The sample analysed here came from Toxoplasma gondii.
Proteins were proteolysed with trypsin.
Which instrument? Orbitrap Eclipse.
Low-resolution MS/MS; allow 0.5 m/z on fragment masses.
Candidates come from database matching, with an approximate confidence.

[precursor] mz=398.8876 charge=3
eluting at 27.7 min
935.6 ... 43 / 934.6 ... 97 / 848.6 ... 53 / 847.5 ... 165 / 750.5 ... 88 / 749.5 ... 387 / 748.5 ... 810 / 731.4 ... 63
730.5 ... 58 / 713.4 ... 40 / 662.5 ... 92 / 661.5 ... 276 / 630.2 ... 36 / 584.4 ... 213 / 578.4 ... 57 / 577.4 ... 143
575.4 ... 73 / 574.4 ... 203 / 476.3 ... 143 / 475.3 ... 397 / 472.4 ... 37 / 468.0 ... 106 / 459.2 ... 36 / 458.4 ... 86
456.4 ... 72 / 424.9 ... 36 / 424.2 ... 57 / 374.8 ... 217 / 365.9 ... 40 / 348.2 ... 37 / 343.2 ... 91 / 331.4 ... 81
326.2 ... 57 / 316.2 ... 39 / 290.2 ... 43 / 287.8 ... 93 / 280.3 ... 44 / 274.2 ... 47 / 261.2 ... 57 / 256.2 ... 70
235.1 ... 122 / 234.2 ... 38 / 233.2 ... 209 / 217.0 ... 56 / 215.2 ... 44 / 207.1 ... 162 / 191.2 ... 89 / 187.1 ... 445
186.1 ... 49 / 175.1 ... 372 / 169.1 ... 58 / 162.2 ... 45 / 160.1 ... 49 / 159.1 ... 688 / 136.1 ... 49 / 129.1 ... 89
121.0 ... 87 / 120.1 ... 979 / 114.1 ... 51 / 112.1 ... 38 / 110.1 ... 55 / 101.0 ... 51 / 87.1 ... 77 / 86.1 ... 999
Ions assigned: y1 (175.1); y2 (290.2); y4 (475.3); y5 (574.4); y5^2 (287.8); y6 (661.5); y6^2 (331.4); y7 (748.5); y7^2 (374.8); y8 (847.5); y8^2 (424.2); y9 (934.6); y9^2 (468.0); b2 (261.2); b3 (348.2); y7-H2O (730.5); y7-NH3 (731.4); a2 (233.2); immonium L/I (86.1); immonium F (120.1); y4 13C (476.3); y5 13C (575.4); y6 13C (662.5); y7 13C (749.5); y8 13C (848.6); y9 13C (935.6)
First choice: IFSVSSVGKDR
Confidence in the match: 99%
Modifications: none | Explained intensity: 63% | Measured neutral mass: 1193.641 Da | Order not fixed by the main ion series: I1-F2, G8-K9